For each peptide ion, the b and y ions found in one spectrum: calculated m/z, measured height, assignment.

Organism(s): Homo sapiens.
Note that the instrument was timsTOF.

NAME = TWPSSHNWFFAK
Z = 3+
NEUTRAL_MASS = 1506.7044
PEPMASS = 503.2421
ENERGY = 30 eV
mass | RA (%) | annotation
:--- | :--- | :---
405.680 | 74 | b7²⁺
512.287 | 87 | y4
562.270 | 74 | y9²⁺
610.796 | 98 | y10²⁺
681.307 | 51 | b11²⁺
698.366 | 40 | y5
812.409 | 16 | y6
949.468 | 100 | y7
1123.532 | 73 | y9

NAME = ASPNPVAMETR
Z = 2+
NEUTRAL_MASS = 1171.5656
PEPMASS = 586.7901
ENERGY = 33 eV
mass | RA (%) | annotation
:--- | :--- | :---
370.172 | 39 | b4
536.250 | 39 | y4
607.287 | 99 | y5
706.355 | 17 | y6
803.408 | 100 | y7
917.451 | 46 | y8
1014.504 | 29 | y9

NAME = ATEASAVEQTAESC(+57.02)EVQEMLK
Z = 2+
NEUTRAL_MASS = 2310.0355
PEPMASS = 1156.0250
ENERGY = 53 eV
mass | RA (%) | annotation
:--- | :--- | :---
302.135 | 88 | b3
391.237 | 68 | y3
520.280 | 28 | y4
531.241 | 27 | b6
630.309 | 100 | b7
648.339 | 69 | y5
887.411 | 23 | b9
988.458 | 28 | b10
1123.512 | 50 | y9
1323.592 | 27 | y11
1424.640 | 12 | y12
1552.698 | 19 | y13

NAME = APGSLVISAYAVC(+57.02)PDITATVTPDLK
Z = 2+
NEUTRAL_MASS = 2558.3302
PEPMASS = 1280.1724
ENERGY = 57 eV
mass | RA (%) | annotation
:--- | :--- | :---
426.235 | 90 | b5
472.277 | 59 | y4
525.303 | 69 | b6
573.324 | 100 | y5
638.387 | 80 | b7
672.393 | 61 | y6
725.419 | 43 | b8
773.440 | 36 | y7
796.456 | 93 | b9
844.477 | 54 | y8
945.525 | 46 | y9
959.520 | 46 | b10
1030.557 | 8 | b11
1058.609 | 19 | y10
1129.625 | 52 | b12
1270.689 | 26 | y12
1289.656 | 51 | b13
1430.720 | 48 | y13

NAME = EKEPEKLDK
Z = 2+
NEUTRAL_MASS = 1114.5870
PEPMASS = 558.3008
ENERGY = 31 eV
mass | RA (%) | annotation
:--- | :--- | :---
262.140 | 48 | y2
387.187 | 52 | b3
503.319 | 44 | y4
632.361 | 31 | y5
729.414 | 22 | y6
854.462 | 44 | b7
858.457 | 100 | y7
969.489 | 40 | b8
986.552 | 64 | y8

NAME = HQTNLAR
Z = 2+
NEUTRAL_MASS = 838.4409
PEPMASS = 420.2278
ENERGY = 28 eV
mass | RA (%) | annotation
:--- | :--- | :---
266.125 | 36 | b2
359.240 | 21 | y3
367.172 | 11 | b3
473.283 | 23 | y4
481.215 | 30 | b4
574.331 | 77 | y5
594.299 | 16 | b5
665.337 | 40 | b6
702.389 | 100 | y6

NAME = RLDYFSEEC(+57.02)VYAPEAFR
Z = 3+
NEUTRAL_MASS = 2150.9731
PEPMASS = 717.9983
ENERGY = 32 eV
mass | RA (%) | annotation
:--- | :--- | :---
522.267 | 39 | y4
600.753 | 52 | b9²⁺
619.320 | 40 | y5
685.806 | 100 | y11²⁺
690.357 | 26 | y6
695.351 | 36 | b5
782.383 | 34 | b6
853.420 | 26 | y7
911.426 | 38 | b7

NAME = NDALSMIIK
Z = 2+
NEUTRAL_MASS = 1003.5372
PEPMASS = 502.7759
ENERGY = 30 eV
mass | RA (%) | annotation
:--- | :--- | :---
301.114 | 46 | b3
373.281 | 41 | y3
504.321 | 80 | y4
591.353 | 72 | y5
704.438 | 33 | y6
775.475 | 100 | y7
890.502 | 8 | y8

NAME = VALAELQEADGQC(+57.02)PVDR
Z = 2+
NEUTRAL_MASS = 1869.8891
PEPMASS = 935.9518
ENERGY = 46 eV
mass | RA (%) | annotation
:--- | :--- | :---
486.267 | 81 | y4
597.361 | 100 | b6
831.378 | 28 | y7
925.499 | 30 | b9
946.405 | 45 | y8
1146.484 | 67 | y10
1225.606 | 48 | b12
1274.543 | 33 | y11
1516.670 | 50 | y13

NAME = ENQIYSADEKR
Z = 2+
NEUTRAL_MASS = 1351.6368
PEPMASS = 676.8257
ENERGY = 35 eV
mass | RA (%) | annotation
:--- | :--- | :---
303.214 | 49 | y2
372.151 | 53 | b3
485.235 | 100 | b4
547.283 | 85 | y4
618.321 | 65 | y5
648.299 | 21 | b5
705.353 | 96 | y6
868.416 | 74 | y7
981.500 | 85 | y8
1109.559 | 84 | y9